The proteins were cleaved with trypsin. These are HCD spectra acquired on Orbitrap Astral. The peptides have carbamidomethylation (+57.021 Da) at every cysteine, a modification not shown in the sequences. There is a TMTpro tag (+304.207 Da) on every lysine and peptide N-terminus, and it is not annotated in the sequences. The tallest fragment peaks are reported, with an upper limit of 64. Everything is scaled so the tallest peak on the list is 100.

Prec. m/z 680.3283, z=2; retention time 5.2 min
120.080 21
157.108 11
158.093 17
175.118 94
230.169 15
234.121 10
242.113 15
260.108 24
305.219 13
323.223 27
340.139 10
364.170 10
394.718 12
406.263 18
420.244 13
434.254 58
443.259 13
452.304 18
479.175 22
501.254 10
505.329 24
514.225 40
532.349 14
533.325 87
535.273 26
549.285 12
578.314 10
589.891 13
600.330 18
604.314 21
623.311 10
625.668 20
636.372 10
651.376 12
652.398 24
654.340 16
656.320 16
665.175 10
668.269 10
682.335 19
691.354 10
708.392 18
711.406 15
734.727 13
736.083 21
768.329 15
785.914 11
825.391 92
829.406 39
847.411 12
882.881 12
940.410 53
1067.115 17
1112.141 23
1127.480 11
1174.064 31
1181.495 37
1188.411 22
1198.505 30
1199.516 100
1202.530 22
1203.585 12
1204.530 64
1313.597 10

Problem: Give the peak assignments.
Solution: 175.118 y1, 825.391 y7, 940.410 y8, 514.225 y5-17, 829.406 b4, 535.273 b2, 120.080 immonium F, 682.335 b3, 158.093 y1-17, 654.340 a3, 242.113 int(PGS), 420.244 b1, 157.108 y1-18

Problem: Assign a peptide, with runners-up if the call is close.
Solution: DDFFPGSDR
ID confidence: 98%

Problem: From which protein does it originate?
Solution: PRA1 family protein 3 (ARL6IP5, O75915), residues 12 to 20.

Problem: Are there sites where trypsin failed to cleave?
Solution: Zero.